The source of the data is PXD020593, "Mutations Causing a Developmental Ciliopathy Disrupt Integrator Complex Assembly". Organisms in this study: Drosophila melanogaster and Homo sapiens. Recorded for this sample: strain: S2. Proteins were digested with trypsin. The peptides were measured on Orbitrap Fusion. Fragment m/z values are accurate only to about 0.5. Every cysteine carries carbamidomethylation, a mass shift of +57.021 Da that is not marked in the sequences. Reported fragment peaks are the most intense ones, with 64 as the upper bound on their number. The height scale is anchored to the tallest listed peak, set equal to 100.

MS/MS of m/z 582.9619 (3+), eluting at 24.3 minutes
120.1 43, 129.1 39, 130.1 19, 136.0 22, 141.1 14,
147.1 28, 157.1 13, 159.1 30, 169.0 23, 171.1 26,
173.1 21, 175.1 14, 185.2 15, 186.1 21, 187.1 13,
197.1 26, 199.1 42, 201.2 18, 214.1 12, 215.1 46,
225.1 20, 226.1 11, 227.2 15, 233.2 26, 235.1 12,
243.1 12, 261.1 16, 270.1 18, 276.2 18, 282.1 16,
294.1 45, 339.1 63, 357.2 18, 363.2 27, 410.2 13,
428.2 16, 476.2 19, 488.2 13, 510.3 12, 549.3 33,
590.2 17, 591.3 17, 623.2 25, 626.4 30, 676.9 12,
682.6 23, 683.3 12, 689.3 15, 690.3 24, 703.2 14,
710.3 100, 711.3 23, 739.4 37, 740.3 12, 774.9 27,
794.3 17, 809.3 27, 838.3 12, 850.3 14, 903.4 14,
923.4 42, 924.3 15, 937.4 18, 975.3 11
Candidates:
#1 TAPPELQGGWFTSDLK, strong
Mods: none
Theoretical neutral mass: 1745.8625 Da
Precursor error: +0.8 ppm
Cleavages seen: 6 of 15
Protein's organism: Drosophila melanogaster
Fragment ions: y1 +K at 147.1; y6 at 710.3; y11²⁺ at 626.4; y13²⁺ +PE at 739.4; b2 +TA at 173.1; b3 +P at 270.1; b8 at 794.3; y1-H2O at 129.1; F immonium at 120.1; W immonium at 159.1; y6 iso1 at 711.3